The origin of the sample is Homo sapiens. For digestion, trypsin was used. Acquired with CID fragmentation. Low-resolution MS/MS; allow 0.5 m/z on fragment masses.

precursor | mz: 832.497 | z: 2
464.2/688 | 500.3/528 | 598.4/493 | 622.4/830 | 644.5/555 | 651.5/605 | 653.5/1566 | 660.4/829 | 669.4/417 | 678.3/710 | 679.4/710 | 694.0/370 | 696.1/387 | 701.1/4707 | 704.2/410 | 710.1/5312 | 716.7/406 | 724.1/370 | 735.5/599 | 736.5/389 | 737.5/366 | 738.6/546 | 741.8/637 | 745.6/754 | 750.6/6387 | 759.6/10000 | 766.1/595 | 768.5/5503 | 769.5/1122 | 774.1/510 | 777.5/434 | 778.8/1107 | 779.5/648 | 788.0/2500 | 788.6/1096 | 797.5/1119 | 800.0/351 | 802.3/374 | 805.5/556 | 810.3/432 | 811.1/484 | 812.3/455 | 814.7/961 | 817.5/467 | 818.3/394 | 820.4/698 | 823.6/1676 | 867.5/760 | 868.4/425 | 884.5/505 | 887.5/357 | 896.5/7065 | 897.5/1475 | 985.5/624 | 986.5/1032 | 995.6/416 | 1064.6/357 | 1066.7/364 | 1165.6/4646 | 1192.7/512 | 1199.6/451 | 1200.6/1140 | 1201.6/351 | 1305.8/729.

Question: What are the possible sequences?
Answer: RLTVGAAQVPAQLLVGA
Chance of being right: 0.99
Runners-up: -

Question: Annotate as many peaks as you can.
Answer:
ion	m/z
b15^2	759.6
b9	896.5
y8	768.5
b14^2	710.1
b16^2	788.0
prec-H2O^2	823.6
b13^2 or y7-H2O	653.5
b9 iso1	897.5
y8 iso1	769.5
b8	797.5
y9	867.5
b13	1305.8
b8-H2O	779.5
b7-H2O	651.5
b12	1192.7
b6	598.4
y9 iso1	868.4
b7	669.4
y10	995.6
y11	1066.7
b11	1064.6

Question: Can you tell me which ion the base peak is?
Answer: What appears at m/z 759.6 is b15^2, namely the first 15 residues (RLTVGAAQVPAQLLV), charge 2+.

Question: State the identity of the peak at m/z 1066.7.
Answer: Peak m/z 1066.7 -> y11: the last 11 residues (AQVPAQLLVGA), charge 1+.

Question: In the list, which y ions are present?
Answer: y8, y9, y10 and y11.